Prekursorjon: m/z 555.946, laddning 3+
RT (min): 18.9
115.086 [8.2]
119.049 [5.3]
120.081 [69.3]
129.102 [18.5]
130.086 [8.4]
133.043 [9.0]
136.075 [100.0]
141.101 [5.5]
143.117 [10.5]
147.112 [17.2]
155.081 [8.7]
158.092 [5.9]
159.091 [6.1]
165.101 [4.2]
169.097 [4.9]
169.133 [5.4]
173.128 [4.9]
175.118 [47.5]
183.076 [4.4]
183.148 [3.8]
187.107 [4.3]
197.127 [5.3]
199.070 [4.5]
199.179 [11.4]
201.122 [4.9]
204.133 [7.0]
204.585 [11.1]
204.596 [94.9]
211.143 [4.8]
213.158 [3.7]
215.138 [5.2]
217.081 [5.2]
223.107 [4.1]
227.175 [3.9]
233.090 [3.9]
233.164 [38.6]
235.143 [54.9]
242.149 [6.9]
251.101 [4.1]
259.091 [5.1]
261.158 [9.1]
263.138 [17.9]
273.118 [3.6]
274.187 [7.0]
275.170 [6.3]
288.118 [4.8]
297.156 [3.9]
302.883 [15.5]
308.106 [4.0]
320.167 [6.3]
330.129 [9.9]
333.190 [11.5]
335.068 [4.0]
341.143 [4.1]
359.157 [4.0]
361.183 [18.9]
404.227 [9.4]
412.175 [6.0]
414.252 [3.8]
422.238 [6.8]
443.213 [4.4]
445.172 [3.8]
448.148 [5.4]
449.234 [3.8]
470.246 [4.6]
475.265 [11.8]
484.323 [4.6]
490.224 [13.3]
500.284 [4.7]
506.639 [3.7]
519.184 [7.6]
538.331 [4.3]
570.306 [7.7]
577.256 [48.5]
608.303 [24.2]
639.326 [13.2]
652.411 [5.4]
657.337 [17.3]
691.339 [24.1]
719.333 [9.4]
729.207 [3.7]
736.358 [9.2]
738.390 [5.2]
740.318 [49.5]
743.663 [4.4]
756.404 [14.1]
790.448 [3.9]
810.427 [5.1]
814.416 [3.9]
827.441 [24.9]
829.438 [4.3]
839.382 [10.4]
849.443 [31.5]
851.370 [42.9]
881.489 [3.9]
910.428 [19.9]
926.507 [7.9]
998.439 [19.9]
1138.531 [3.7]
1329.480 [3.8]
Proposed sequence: no confident match
Precursor neutral mass: 1664.816 Da

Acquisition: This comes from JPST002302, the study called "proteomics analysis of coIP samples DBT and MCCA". The material is from Mus musculus. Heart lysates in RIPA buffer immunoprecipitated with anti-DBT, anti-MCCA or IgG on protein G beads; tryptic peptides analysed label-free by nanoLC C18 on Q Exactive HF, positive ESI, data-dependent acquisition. Peptides were generated by digestion with trypsin. Fragmentation was done with HCD.